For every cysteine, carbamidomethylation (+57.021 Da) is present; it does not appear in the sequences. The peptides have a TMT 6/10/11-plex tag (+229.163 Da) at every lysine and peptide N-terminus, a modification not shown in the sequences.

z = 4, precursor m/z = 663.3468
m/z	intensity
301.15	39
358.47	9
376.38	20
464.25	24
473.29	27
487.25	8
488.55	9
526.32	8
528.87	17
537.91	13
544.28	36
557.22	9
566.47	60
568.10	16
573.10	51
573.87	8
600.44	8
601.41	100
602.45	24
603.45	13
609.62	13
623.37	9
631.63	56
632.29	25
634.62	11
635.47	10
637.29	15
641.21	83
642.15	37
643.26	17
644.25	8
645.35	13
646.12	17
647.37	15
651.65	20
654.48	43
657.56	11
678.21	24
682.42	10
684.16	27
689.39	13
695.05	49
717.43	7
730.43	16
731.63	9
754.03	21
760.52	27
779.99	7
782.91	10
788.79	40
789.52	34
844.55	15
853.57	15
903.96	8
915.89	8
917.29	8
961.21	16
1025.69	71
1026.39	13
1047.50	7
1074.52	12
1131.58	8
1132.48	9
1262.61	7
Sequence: LPQM[Oxidation]ETEGMDEGKEPQK [0.99]
Modified residues: oxidation on M4
Error: -0.7 ppm
Intensity explained: 54%
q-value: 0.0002
Protein: E3 ubiquitin-protein ligase UBR4 (UBR4, Q5T4S7)
Location: 2596-2612
Labelled peaks: 301.15: y3++, 376.38: y1, 487.25: y2-NH3, 526.32: y10+++, 544.28: y5++, 566.47: b8++, 573.10: y6++, 601.41: y3, 602.45: y3 iso1, 631.63: b9++, 646.12: y13+++, 689.39: b10++, 695.05: y8++, 730.43: y4, 731.63: y4 iso1, 754.03: b11++, 760.52: y9++, 779.99: y10-H2O++, 788.79: y10++, 844.55: b5 or y11-H2O++, 853.57: y11++, 903.96: y12++, 961.21: b13++, 1025.69: b14++, 1074.52: b7, 1131.58: b8, 1262.61: b9

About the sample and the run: The specimen is from Homo sapiens. Sample details: fraction: 17. Protein digestion was performed with trypsin. Tandem mass spectra were obtained on Orbitrap Fusion Lumos by means of CID fragmentation. Fragment tolerance: 0.5 m/z.